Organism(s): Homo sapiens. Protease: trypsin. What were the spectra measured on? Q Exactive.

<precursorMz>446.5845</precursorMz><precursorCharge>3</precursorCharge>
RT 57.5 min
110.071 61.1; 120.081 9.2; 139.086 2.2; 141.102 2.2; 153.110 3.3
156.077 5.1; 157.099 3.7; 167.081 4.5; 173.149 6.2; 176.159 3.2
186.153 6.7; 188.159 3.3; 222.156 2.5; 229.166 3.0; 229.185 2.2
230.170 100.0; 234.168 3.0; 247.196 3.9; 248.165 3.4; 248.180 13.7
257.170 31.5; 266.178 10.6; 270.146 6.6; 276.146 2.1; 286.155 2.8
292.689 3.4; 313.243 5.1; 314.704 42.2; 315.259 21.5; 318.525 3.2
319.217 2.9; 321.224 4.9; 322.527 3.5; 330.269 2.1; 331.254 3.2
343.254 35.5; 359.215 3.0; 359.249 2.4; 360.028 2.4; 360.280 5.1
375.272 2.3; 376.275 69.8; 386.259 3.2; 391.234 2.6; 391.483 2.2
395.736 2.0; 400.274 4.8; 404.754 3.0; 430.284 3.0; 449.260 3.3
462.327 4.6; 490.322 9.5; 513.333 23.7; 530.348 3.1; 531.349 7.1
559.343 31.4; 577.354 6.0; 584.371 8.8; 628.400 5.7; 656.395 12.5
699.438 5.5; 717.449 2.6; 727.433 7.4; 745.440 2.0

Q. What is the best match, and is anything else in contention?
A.
1) (tmt)-LFS(ph)PAHK(tmt) [99%]

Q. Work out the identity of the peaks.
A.
230.170 whole tag
376.275 y1
110.071 immonium H
343.254 b1
257.170 y2²⁺
559.343 b3-H3PO4
513.333 y2
315.259 a1
656.395 b4-H3PO4
490.322 b2
120.081 immonium F
584.371 y3
727.433 b5-H3PO4
462.327 a2
292.689 y3²⁺
449.260 y6-H3PO4²⁺
359.249 y1-NH3

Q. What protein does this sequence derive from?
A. Endonuclease 8-like 3 (NEIL3, Q8TAT5), residues 459 to 465.

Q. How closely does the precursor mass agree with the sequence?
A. The calculated m/z equals 446.5843; accordingly, the error equals +0.5 ppm.

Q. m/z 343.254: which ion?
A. Ion b1 is the peak at m/z 343.254: the first residue (L), charge 1+.